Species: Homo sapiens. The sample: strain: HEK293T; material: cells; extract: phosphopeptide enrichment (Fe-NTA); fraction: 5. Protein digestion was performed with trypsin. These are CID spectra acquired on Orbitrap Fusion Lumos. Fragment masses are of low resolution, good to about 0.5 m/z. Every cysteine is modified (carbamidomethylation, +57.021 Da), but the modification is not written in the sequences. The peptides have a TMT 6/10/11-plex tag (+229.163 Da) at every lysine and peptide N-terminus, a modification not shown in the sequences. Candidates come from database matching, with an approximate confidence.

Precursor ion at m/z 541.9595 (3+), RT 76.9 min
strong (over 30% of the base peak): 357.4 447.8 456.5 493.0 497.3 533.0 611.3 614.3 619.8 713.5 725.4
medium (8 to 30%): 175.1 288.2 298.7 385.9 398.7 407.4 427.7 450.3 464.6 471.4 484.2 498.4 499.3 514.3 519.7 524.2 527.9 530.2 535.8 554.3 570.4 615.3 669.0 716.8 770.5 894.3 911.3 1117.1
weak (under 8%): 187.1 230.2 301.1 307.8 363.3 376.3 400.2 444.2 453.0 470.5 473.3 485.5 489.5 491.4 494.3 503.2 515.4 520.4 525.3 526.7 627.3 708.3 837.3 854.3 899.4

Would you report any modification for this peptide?
Yes, it is modified: phosphorylation on S10.

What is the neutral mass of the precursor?
1622.857 Da, i.e. (m/z − 1.00728) × 3.

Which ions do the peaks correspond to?
614.3 [b4] | 713.5 [b5] | 725.4 [y6 or b12²⁺] | 456.5 [y8²⁺] | 357.4 [b5²⁺] | 611.3 [y5] | 385.9 [b6²⁺] | 911.3 [y8] | 450.3 [b7²⁺] | 770.5 [b6] | 535.8 [b9²⁺] | 288.2 [y2] | 427.7 [y7²⁺] | 669.0 [b11²⁺] | 615.3 [b4 isotope] | 554.3 [y4] | 570.4 [b10-H3PO4²⁺] | 175.1 [y1] | 407.4 [y8-H3PO4²⁺] | 515.4 [b3] | 854.3 [y7] | 837.3 [y7-NH3] | 363.3 [y6²⁺] | 627.3 [y6-H3PO4]

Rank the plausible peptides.
LATVVGENGS[+79.9663]VLR
Probability: 99%
Not ruled out: none found

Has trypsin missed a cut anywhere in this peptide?
Missed sites: 0.

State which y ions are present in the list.
y1, y2, y4, y5, y6, y7 and y8.

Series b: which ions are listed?
b3, b4, b5, b6, b7, b9 and b11.